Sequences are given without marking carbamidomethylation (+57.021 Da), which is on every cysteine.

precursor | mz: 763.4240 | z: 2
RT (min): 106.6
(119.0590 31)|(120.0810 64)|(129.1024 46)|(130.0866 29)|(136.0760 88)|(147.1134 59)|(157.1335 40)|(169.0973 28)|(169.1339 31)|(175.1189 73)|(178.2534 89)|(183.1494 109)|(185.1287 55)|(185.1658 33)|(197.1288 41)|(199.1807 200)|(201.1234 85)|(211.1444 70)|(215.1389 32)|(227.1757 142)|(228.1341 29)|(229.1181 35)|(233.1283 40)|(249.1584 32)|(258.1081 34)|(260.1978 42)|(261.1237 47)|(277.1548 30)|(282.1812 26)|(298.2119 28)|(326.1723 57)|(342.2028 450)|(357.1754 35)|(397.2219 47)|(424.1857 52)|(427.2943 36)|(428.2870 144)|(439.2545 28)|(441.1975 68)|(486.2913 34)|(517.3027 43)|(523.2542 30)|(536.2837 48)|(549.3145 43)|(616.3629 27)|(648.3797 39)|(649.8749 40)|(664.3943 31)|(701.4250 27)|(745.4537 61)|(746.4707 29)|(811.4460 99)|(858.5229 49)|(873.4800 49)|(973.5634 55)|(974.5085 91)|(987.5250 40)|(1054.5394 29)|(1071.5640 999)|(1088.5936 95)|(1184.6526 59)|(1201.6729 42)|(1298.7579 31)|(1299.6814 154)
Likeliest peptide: ILDIPYYVLNFR (confidence 99%)
Modified residues: none
Error: -0.4 ppm
Backbone bonds with an ion: 8 of 11
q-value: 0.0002
Observed mass: 1524.833 Da
Cleavage: one end was not made by the enzyme
Fragment annotation:
y8: 1071.5640
b3: 342.2028
a2: 199.1807
y10: 1299.6814
b2: 227.1757
internal IP-CO: 183.1494
y6: 811.4460
y7: 974.5085
imm(Y): 136.0760
internal LD-CO: 201.1234
y1: 175.1189
internal IP: 211.1444
imm(F): 120.0810
y9: 1184.6526
internal DIP: 326.1723
internal PYY: 424.1857
y8++: 536.2837
internal PY: 261.1237
y4: 549.3145
internal PY-CO: 233.1283
y5: 648.3797
internal LD: 229.1181
internal PYYV: 523.2542
y8-NH3: 1054.5394
internal LN: 228.1341
internal LDIP: 439.2545

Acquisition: The analysed material came from Moorella thermoacetica ATCC 39073. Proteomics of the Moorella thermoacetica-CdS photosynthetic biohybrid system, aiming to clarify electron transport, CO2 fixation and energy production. Recorded for this sample: strain: ATCC 39073. Peptides were produced with trypsin as the protease. The spectra come from Orbitrap Fusion Lumos, and fragmentation was by HCD.